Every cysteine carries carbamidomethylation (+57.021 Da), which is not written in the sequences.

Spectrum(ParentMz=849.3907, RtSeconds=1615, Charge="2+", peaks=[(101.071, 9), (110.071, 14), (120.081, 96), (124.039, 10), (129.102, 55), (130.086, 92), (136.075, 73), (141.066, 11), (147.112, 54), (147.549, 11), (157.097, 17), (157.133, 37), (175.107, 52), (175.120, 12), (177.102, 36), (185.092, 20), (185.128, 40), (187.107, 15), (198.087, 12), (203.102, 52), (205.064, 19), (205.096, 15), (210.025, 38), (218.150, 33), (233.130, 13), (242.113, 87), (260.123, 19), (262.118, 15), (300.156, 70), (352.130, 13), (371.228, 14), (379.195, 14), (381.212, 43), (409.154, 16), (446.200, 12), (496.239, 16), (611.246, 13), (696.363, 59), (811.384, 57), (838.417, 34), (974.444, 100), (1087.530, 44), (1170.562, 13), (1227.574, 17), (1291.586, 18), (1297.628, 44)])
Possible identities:
1. TTGFGM[Oxidation]IYDSLDYAK 99%
Modified residues: oxidation on M6
Formula: C76H112N16O26S
Calculated monoisotopic mass: 1696.7654 Da
Mass error: +0.8 ppm
Protein's organism: Homo sapiens
Observed mass: 1696.767 Da
Order not shown by the fragments: G5-M6, D9-L11
Annotation: 120.081 Imm-F, 129.102 y_1-H2O, 130.086 y_1-NH3, 136.075 Imm-Y, 147.112 y_1, 175.107 a_2, 177.102 internal GF-CO, 185.092 b_2-H2O, 203.102 b_2, 205.064 internal GM[Oxidation], 205.096 internal GF, 218.150 y_2, 242.113 b_3-H2O, 260.123 b_3, 262.118 internal GFG, 352.130 internal FGM[Oxidation], 381.212 y_3, 409.154 internal GFGM[Oxidation], 446.200 b_5-H2O, 496.239 y_4, 611.246 b_6, 811.384 y_7, 974.444 y_8, 1087.530 y_9, 1170.562 y_10-CH4SO, 1291.586 y_11

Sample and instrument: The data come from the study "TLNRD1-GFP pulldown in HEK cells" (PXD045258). The origin of the sample is Homo sapiens. Recorded for this sample: strain: HEK293T; material: cell lysate; genotype: transient expression of GFP; treatment: GFP bait (control); medium: DMEM with 10% fetal bovine serum; extract: GFP-Trap pulldown. Proteins were digested with trypsin. Spectra were acquired by HCD fragmentation; the instrument was Orbitrap Fusion Lumos.